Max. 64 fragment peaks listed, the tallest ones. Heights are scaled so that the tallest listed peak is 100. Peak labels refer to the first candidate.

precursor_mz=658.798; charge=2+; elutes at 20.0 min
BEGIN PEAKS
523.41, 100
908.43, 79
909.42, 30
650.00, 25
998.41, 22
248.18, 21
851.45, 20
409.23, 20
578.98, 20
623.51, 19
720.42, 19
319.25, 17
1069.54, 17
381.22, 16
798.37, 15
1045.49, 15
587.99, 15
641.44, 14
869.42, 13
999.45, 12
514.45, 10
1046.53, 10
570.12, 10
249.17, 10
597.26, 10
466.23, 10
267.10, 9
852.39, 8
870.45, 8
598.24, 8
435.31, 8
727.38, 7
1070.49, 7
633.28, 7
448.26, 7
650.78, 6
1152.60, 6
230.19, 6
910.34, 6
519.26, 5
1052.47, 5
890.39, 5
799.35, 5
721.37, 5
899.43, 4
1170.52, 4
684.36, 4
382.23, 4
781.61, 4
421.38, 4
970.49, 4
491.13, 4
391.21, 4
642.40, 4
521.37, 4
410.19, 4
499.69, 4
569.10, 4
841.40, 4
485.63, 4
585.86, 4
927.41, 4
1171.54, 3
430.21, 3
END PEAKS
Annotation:
mz,ion
248.18,y2 +TK
319.25,y3 +A
519.26,y5 +AE
633.28,y6 +N
720.42,y7 +S
851.45,y8 +M
908.43,y9 +G
1045.49,y10 +H
523.41,y10^2+
587.99,y11^2+ +E
623.51,y12^2+ +A
409.23,b4
466.23,b5 +G
597.26,b6 +M
684.36,b7 +S
798.37,b8 +N
869.42,b9 +A
998.41,b10 +E
1069.54,b11 +A
1170.52,b12 +T
230.19,y2-H2O
430.21,y4-H2O
890.39,y9-H2O
514.45,y10-H2O^2+
578.98,y11-H2O^2+
391.21,b4-H2O
1052.47,b11-NH3
1152.60,b12-H2O
381.22,a4
841.40,a9
970.49,a10
650.00,parent-H2O^2+
410.19,b4 isotope
721.37,y7 isotope
799.35,b8 isotope
870.45,b9 isotope
909.42,y9 isotope
999.45,b10 isotope
1046.53,y10 isotope
1070.49,b11 isotope
1171.54,b12 isotope
Matches:
1. AAEHGMSNAEATK | very high
Mods: none | Formula: C52H85N17O21S | Matched intensity: 82% | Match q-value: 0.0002 | Precursor neutral mass: 1315.581 Da | Order not fixed by the main ion series: none

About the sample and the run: Sample conditions: organism: enrichment culture (Acetobacterium wieringae and Comamonas sp.); material: cells; medium: H2/bicarbonate minimal medium; treatment: no isoprene; time: 10 days. The proteins underwent trypsin digestion. Fragment spectra were generated by HCD and measured on Orbitrap Fusion Lumos. Expect fragment mass errors of up to 0.5 m/z.